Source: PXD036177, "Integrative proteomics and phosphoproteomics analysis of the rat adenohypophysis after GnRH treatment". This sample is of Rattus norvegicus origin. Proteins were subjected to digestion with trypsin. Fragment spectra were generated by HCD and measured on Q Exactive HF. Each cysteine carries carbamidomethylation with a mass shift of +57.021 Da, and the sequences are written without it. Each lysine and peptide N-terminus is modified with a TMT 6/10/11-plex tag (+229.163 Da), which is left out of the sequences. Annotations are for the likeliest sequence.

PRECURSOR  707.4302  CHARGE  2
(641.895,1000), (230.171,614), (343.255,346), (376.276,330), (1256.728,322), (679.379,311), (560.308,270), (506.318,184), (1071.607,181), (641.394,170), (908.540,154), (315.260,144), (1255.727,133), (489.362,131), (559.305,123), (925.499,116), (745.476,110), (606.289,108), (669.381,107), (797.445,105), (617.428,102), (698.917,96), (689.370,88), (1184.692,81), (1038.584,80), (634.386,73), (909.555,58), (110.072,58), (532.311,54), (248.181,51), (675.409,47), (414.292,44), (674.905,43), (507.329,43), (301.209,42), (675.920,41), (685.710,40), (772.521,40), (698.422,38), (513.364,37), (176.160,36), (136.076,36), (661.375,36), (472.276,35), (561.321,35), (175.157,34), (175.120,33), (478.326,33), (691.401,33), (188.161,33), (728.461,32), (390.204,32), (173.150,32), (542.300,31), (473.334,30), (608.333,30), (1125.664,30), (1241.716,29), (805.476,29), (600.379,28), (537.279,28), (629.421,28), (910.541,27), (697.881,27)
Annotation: {"y1 +K": 376.276, "y2 +L": 489.362, "y4 +QQ": 745.476, "y5 +Y": 908.540, "y6 +Y": 1071.607, "b1 +L": 343.255, "b2 +Y": 506.318, "b3 +Y": 669.381, "b4 +Q": 797.445, "b5 +Q": 925.499, "b6 +L": 1038.584, "a1": 315.260, "a2": 478.326, "prec-H2O^2": 698.422, "prec-NH3^2": 698.917, "imm Y": 136.076, "cleaved tag": 230.171}
Top hit: LYYQQLK
Posterior probability: 99%
Elemental formula: C62[13C]8H110N12[15N]2O16 | Share of listed intensity explained: 41% | Bond coverage: 6 of 6 | Protein match: Ubiquitin carboxyl-terminal hydrolase 7 (Usp7, Q4VSI4) | Residues the ladder does not order: none